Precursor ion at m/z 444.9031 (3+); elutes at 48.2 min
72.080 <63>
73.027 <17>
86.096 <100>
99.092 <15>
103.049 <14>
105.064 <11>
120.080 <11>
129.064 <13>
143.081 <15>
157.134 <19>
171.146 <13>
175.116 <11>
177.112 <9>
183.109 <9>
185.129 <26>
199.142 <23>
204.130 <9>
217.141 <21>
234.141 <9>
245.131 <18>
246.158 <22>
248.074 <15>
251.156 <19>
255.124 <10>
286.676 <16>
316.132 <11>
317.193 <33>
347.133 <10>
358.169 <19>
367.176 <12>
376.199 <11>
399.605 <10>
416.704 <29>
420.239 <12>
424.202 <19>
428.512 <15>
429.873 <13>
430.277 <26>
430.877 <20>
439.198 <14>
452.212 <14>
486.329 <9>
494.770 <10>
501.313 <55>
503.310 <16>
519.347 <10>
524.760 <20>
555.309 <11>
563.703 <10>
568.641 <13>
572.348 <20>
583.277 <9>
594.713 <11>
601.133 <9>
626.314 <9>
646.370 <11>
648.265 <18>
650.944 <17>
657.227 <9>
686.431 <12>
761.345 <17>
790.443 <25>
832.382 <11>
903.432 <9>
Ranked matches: {"VVSC(cam)SDIAAIAAR": "confident"}
Elemental formula: C55H97N17O19S
Monoisotopic mass: 1331.6867 Da
Precursor neutral mass: 1331.687 Da
Order not fixed by the main ion series: S3-D6
Marked peaks: 72.080 imm. V; 86.096 imm. L/I; 171.146 a2; 175.116 y1; 199.142 b2; 246.158 y2; 286.676 y6²⁺; 317.193 y3; 430.277 y4; 501.313 y5; 572.348 y6; 648.265 b6; 761.345 b7; 832.382 b8; 903.432 b9

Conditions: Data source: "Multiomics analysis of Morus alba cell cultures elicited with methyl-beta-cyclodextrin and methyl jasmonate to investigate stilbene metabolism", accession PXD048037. Origin (species): Morus alba. Lyophilized cells washed, phenol protein extraction, methanol/ammonium acetate precipitation, trypsin digestion, C18 cleanup; Agilent 1290 UHPLC with AdvanceBio Peptide mapping column, 3-40% ACN gradient, 6550 iFunnel Q-TOF, Auto MS/MS top 20, label-free. Experimental condition: material: suspension culture cells; extract: total protein, phenol extraction, tryptic digest. The proteins had been digested by trypsin. Recorded with CID fragmentation (instrument: 6550 iFunnel Q-TOF LC/MS).